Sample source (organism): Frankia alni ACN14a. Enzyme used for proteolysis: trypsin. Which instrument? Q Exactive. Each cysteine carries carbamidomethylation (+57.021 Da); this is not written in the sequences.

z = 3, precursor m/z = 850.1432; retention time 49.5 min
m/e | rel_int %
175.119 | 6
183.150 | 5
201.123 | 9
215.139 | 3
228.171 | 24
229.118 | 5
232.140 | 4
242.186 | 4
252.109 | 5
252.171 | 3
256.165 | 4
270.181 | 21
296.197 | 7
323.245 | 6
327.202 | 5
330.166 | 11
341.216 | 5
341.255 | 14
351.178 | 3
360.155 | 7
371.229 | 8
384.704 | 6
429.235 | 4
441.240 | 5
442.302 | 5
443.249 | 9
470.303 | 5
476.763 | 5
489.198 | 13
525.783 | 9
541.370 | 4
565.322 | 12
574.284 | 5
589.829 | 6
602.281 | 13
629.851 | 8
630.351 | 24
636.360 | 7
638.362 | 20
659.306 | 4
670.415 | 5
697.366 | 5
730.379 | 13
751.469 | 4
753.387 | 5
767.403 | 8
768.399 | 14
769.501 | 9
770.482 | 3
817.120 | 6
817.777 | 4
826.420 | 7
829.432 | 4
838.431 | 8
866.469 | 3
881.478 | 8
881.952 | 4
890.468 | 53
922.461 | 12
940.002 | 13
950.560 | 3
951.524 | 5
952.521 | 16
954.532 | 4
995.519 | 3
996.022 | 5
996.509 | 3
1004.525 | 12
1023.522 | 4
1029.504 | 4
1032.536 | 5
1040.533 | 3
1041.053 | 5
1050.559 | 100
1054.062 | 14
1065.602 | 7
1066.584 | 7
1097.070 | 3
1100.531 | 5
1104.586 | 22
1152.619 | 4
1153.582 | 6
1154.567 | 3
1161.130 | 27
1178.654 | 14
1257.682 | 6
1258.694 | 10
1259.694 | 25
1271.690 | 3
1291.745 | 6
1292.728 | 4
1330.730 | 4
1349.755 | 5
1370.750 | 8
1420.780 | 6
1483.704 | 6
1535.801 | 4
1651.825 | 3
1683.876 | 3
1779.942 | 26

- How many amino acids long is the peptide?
  A total of 22 residues.

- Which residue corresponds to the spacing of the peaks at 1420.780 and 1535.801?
  The peaks are 115.021 apart, matching aspartate (D) with residue mass 115.027.

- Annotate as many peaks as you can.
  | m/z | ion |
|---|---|
| 638.362 | y5+ |
| 753.387 | y6+ +D |
| 866.469 | y7+ +L |
| 1050.559 | y9+ +PS |
| 525.783 | y9++ |
| 1178.654 | y10+ +K |
| 589.829 | y10++ |
| 1291.745 | y11+ +L |
| 1420.780 | y12+ +E |
| 1535.801 | y13+ +D |
| 768.399 | y13++ |
| 1779.942 | y15+ +PF |
| 890.468 | y15++ |
| 940.002 | y16++ +V |
| 1004.525 | y17++ +E |
| 1054.062 | y18++ +V |
| 1104.586 | y19++ +T |
| 1161.130 | y20++ +L |
| 817.120 | y21+++ +K |
| 228.171 | b2+ +VK |
| 341.255 | b3+ +L |
| 442.302 | b4+ +T |
| 541.370 | b5+ +V |
| 670.415 | b6+ +E |
| 1257.682 | b11+ |
| 1370.750 | b12+ +L |
| 1032.536 | y9-H2O+ |
| 881.478 | y15-H2O++ |
| 881.952 | y15-NH3++ |
| 995.519 | y17-H2O++ |
| 996.022 | y17-NH3++ |
| 1152.619 | y20-NH3++ |
| 323.245 | b3-H2O+ |
| 327.202 | b6-NH3++ |
| 751.469 | b7-H2O+ |
| 201.123 | int(TV) |
| 215.139 | int(LT) |
| 229.118 | int(VE) |
| 242.186 | int(KL) |
| 330.166 | int(TVE) |
| 360.155 | int(PFD) |
| 371.229 | int(ELK) |
| 429.235 | int(TVEV) |
| 443.249 | int(LTVE) |
| 489.198 | int(PFDE) |
| 602.281 | int(PFDEL) |
| 730.379 | int(PFDELK) |

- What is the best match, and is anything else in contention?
  VKLTVEVPFDELKPSLDATYRK
Estimated probability: 99%